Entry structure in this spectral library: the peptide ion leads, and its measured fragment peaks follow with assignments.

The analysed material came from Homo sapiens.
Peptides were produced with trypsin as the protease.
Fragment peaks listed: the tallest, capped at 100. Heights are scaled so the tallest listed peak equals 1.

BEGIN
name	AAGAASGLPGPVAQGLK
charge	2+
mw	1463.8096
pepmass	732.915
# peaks
226.115:0.014
243.146:0.027
269.123:0.026
271.269:0.016
297.158:0.024
300.733:0.015
313.149:0.016
315.182:0.016
317.221:0.022 "y3"
339.208:0.017
340.161:0.041
342.174:0.080 "b5"
344.645:0.018
356.198:0.015
383.208:0.034
397.182:0.025
400.218:0.034
401.215:0.061 "a6"
403.199:0.021
410.238:0.046
411.192:0.027 "b6-H2O"
412.222:0.016
415.196:0.053
422.204:0.018
423.219:0.015
423.233:0.023
426.232:0.019
427.220:0.020
429.208:0.037 "b6"
430.247:0.016
433.755:0.019 "y9++"
434.256:0.045
439.230:0.064
441.218:0.017
441.244:0.026
457.234:0.053
468.214:0.049 "b7-H2O"
469.223:0.054
479.259:0.016
483.252:0.043
486.227:0.072 "b7"
491.240:0.021
497.275:0.021
500.287:0.025
501.280:0.026
507.180:0.015
510.266:0.028
512.281:0.035
516.312:0.040 "y5"
521.748:0.018
525.243:0.021
528.276:0.088
553.313:0.039 "y12-H2O++"
554.291:0.067
566.747:0.015
567.802:0.020
571.323:0.141 "a8"
573.327:0.028
581.307:0.115 "b8-H2O"
582.297:0.027
594.295:0.016
599.316:0.339 "b8"
608.324:0.024
611.807:0.017
621.336:0.015
623.311:0.016
624.849:0.029 "y14-NH3++"
670.292:0.015
679.327:0.018
680.861:0.017
712.423:0.023
712.444:0.048 "y7"
714.853:0.020
716.283:0.014
716.338:0.020
717.529:0.017
720.402:0.016
721.409:0.028
734.880:0.016
739.415:0.015
769.457:0.077 "y8"
809.375:0.014
842.552:0.018
866.508:1.000 "y9"
867.551:0.032
903.381:0.015
927.621:0.016
979.588:0.021 "y10"
979.606:0.033
993.000:0.018
1002.002:0.022
1020.552:0.015 "b13"
1036.615:0.124 "y11"
1123.651:0.158 "y12"
1124.636:0.056
1185.590:0.015
1194.669:0.049
1194.696:0.059 "y13"
1195.696:0.061 "y13 M+1"
1301.559:0.017
END
Confidence: 0.99

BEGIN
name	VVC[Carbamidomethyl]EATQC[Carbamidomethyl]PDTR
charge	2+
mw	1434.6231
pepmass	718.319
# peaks
178.112:0.106
245.464:0.172
268.166:0.094
276.164:0.295 "y2"
289.089:0.109
290.084:0.117
294.348:0.089
339.144:0.125
344.150:0.104
345.210:0.095
357.101:0.106
359.174:0.479 "b3"
361.114:0.177
363.111:0.088
369.218:0.086
378.139:0.124
390.163:0.141
407.051:0.091
415.152:0.075
420.203:0.103
427.053:0.086
429.207:0.080
432.757:0.096
433.079:0.098
435.719:0.100
444.149:0.084
450.112:0.098
460.188:0.120 "internal VC[Carbamidomethyl]EA"
463.160:0.100
471.223:0.095 "y4-NH3"
478.703:0.106
487.729:0.096
488.222:0.125 "b4"
488.248:0.436 "y4"
489.193:0.148
505.214:0.077
528.243:0.077
531.234:0.093
534.241:0.077
539.230:0.105 "y9++"
543.215:0.100
543.266:0.076
559.260:0.097 "b5"
565.265:0.077
566.263:0.089
566.724:0.120
578.254:0.077
590.221:0.143
601.767:0.102
605.778:0.104
610.245:0.212 "y10-H2O++"
610.263:0.081
610.738:0.374 "y10-NH3++"
619.249:1.000 "y10++"
642.282:0.082 "b6-H2O"
642.374:0.085
644.386:0.089
648.254:0.217
648.276:0.820 "y5"
649.271:0.173
649.292:0.084
659.319:0.149
660.314:0.111 "b6"
661.297:0.093
667.314:0.078
668.782:0.129 "y11++"
687.318:0.086
689.294:0.141
692.808:0.080
696.745:0.084
701.325:0.077
704.122:0.094
709.807:0.190 "prec-NH3++"
714.427:0.087
725.316:0.087
726.370:0.091
758.308:0.078
770.401:0.084
771.334:0.078 "b7-NH3"
776.335:0.481 "y6"
777.400:0.076
788.363:0.134 "b7"
798.324:0.076
859.366:0.095 "y7-H2O"
869.476:0.096
877.382:0.523 "y7"
878.384:0.604
917.465:0.189
931.392:0.144 "y8-NH3"
948.411:0.750 "y8"
948.527:0.078
949.432:0.272
1077.469:0.767 "y9"
1078.491:0.108
1219.480:0.130 "y10-H2O"
1237.495:0.802 "y10"
1238.481:0.124
1239.499:0.205
1337.548:0.114
1374.553:0.079
END
Confidence: 0.99